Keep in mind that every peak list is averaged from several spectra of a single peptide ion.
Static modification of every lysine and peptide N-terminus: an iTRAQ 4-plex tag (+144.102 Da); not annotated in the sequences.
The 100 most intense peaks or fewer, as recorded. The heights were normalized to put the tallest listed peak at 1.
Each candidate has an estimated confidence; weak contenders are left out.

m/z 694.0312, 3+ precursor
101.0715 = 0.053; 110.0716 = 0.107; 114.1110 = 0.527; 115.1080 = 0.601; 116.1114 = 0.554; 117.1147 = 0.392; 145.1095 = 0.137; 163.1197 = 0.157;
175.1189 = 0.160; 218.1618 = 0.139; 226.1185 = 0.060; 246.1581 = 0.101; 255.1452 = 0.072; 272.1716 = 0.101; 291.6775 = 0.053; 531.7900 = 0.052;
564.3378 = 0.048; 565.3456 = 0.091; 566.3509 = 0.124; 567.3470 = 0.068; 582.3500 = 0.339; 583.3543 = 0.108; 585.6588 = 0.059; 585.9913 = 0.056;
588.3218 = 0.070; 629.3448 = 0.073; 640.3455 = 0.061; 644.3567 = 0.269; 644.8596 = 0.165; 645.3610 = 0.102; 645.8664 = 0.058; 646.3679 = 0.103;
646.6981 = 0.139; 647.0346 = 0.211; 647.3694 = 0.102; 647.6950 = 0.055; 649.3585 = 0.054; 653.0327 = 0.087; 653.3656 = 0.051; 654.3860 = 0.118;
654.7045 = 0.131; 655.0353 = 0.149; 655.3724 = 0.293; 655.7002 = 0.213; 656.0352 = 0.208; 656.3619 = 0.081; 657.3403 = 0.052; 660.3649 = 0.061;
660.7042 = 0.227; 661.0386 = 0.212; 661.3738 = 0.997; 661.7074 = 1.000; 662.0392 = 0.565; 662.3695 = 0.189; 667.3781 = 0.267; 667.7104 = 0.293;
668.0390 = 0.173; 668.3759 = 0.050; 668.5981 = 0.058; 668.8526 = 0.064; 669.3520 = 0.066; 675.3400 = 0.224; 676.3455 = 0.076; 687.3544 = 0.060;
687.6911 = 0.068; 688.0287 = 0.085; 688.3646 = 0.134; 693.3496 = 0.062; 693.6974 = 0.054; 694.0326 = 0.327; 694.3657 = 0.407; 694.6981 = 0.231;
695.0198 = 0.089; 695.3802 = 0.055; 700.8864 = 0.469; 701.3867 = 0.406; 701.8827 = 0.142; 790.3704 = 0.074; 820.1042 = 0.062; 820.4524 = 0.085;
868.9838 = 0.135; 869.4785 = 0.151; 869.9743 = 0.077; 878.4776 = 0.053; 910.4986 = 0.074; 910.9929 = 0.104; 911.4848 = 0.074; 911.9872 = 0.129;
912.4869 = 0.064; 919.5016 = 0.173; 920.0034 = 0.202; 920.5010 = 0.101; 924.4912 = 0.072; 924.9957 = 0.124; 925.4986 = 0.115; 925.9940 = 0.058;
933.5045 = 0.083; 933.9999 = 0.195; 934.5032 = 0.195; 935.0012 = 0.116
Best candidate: TPRT(ph)PQLKDSSQTPR
Conf.: high
Close rivals: n/a
Modifications: phosphorylation on T4; Molecular formula: C79[13C]6H147N26[15N]2O30P; Backbone bonds with an ion: 7 of 14
Annotated peaks: 101.0715 Q immonium, 114.1110 reporter, 115.1080 reporter, 116.1114 reporter, 117.1147 reporter, 145.1095 cleaved tag, 175.1189 y1, 218.1618 a1, 246.1581 b1, 255.1452 y2-17, 272.1716 y2, 291.6775 b4-98^2, 531.7900 y8^2, 582.3500 b4-98, 583.3543 b4-98 iso1, 654.3860 b9-98^2, 657.3403 y6-18, 661.3738 precursor-98^3, 661.7074 precursor-98^3 iso1, 662.0392 precursor-98^3 iso2, 662.3695 precursor-98^3 iso3, 675.3400 y6, 676.3455 y6 iso1, 688.3646 precursor-17^3, 694.0326 precursor^3, 694.3657 precursor^3 iso1, 694.6981 precursor^3 iso2, 700.8864 y11^2, 701.3867 y11^2 iso1, 701.8827 y11^2 iso2, 790.3704 y7, 820.4524 y13-98^2, 868.9838 y14-98^2, 869.4785 y14-98^2 iso1, 869.9743 y14-98^2 iso2

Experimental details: Organism of origin: Mus musculus. Fragmentation = HCD.